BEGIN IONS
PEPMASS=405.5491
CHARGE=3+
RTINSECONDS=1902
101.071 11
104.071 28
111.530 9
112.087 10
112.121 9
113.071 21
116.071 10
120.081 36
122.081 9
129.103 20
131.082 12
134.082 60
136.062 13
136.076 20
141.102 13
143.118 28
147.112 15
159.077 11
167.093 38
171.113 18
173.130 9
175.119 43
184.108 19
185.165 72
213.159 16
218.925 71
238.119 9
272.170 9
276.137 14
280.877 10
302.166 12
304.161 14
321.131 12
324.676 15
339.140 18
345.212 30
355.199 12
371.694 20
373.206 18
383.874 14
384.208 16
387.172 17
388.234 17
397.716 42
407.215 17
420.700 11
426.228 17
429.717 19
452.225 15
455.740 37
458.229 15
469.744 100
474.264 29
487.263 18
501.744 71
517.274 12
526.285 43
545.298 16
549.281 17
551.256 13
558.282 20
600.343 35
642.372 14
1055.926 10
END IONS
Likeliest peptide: VLSGH(+57.02)LM(+15.99)QTR
ID confidence: likely, 75%
Precursor neutral mass: 1213.625 Da
Fragment ions: 175.119 (y1), 551.256 (y4), 276.137 (y4++), 429.717 (y6++), 458.229 (y7++), 501.744 (y8++), 558.282 (y9++), 213.159 (b2), 487.263 (y4-CH4SO), 600.343 (y5-CH4SO), 397.716 (y6-CH4SO++), 426.228 (y7-CH4SO++), 469.744 (y8-CH4SO++), 526.285 (y9-CH4SO++), 549.281 (y9-H2O++), 185.165 (a2), 321.131 (int. SGH(+57.02)-H2O), 339.140 (int. SGH(+57.02)), 452.225 (int. LSGH(+57.02)), 101.071 (imm(Q)), 112.087 (imm(R-NH3))

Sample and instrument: Sample organism: Homo sapiens. The sample: material: induced regulatory CD4+ T cells; treatment: UV crosslinking; extract: oligo-dT RNA interactome capture eluate, RNase treated. enzyme=trypsin. The mass spectrometer used was Q Exactive HF, with HCD as the fragmentation method.